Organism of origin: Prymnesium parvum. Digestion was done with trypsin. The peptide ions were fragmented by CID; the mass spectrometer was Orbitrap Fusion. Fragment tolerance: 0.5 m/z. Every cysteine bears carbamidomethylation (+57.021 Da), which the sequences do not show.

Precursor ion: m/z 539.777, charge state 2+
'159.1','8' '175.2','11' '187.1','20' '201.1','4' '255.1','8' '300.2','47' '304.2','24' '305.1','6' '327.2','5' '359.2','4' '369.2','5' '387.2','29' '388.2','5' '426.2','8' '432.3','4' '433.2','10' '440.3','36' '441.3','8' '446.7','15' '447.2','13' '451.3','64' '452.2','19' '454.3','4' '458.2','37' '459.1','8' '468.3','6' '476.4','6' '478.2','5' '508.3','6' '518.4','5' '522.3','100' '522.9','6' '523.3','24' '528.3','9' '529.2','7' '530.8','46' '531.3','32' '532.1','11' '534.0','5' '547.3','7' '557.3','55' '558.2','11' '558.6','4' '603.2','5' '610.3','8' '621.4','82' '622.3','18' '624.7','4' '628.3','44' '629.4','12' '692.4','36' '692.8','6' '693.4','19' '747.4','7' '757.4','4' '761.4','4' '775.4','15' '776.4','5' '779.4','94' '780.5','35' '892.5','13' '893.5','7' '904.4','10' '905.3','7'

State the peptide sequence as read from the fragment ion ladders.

With a charge of 2+, the precursor at m/z 539.777 amounts to 1077.539 Da as a neutral molecule.

y series from the C-terminal end, starting value H2O + H+ (19.018):
y1 175.2: +156.2 = R
y2 304.2: +129.0 = E
y3 451.3: +147.1 = F
y4 522.3: +71.0 = A
y5 621.4: +99.1 = V
y6 692.4: +71.0 = A
y7 779.4: +87.0 = S
y8 892.5: +113.1 = L/I
Final y -> MH+: 186.0 = a gap that may be W, or A + D, or E + G, or S + V (this step gives no order)

b series, reading in from the N-terminus, initial value a proton (1.007):
b(n) 187.1: +186.1 = a gap that may be W, or A + D, or E + G, or S + V (this step gives no order)
b(n) 300.2: +113.1 = L/I
b(n) 387.2: +87.0 = S
b(n) 458.2: +71.0 = A
b(n) 557.3: +99.1 = V
b(n) 628.3: +71.0 = A
b(n) 775.4: +147.1 = F
b(n) 904.4: +129.0 = E
What is left from the last b ion to MH+ less water: 156.1 = R

Putting the steps together: [186.1]LSAVAFER. This is not a full sequence. Leu and Ile weigh the same, so both are written L.

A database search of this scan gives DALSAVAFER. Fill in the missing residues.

Gap 186.1 -> DA (186.064)
The peptide's calculated mass is 1077.545 Da.

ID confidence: 99%
Ion assignments: 522.3 (y4) | 779.4 (y7) | 621.4 (y5) | 451.3 (y3) | 557.3 (b6) | 300.2 (b3) | 530.8 (precursor-H2O 2+) | 628.3 (b7) | 458.2 (b5) | 440.3 (b5-H2O) | 692.4 (y6) | 780.5 (y7 iso1) | 387.2 (b4) | 304.2 (y2) | 187.1 (b2) | 452.2 (y3 iso1) | 622.3 (y5 iso1) | 775.4 (b8) | 446.7 (y8 2+) | 892.5 (y8) | 629.4 (b7 iso1) | 175.2 (y1) | 558.2 (b6 iso1) | 904.4 (b9) | 433.2 (y3-H2O) | 459.1 (b5 iso1) | 610.3 (b7-H2O) | 159.1 (a2) | 441.3 (b5-H2O iso1) | 747.4 (a8) | 893.5 (y8 iso1) | 905.3 (b9 iso1) | 369.2 (b4-H2O) | 776.4 (b8 iso1) | 388.2 (b4 iso1) | 757.4 (b8-H2O) | 761.4 (y7-H2O) | 359.2 (a4)